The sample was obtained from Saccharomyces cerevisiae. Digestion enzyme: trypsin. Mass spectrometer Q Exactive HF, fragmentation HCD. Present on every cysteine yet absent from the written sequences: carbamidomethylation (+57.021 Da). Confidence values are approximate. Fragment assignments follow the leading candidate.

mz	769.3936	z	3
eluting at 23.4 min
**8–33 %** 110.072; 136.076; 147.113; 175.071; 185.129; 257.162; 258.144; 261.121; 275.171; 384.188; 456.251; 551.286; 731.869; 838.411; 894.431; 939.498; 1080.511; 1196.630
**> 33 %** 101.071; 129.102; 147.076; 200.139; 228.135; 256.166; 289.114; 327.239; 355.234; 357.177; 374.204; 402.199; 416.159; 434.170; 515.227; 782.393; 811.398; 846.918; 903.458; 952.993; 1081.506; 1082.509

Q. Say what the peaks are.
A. 101.071 imm Q; 110.072 imm H; 129.102 y1-H2O; 136.076 imm Y; 147.076 a2; 147.113 y1; 175.071 b2; 200.139 int NI-CO; 228.135 int NI; 257.162 y2-H2O; 258.144 y2-NH3; 261.121 a3; 275.171 y2; 289.114 b3; 374.204 a4; 384.188 b4-H2O; 402.199 b4; 551.286 y4; 731.869 y12++; 782.393 y13++; 811.398 y6; 846.918 y14++; 903.458 y15++; 939.498 y7; 952.993 y16++; 1196.630 y10

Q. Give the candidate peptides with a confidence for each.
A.
1. SSNIVLETHESGIKPYFEQK (prob. 99%)

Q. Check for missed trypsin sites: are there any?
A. Count: 0.

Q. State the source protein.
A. 26S proteasome regulatory subunit 8 homolog (RPT6, Q01939), residues 7 to 26.

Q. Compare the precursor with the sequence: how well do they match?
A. A theoretical m/z of 769.3936 puts the error at 0.0 ppm.

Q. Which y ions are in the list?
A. y1, y2, y4, y6, y7, y10, y12, y13, y14, y15 and y16.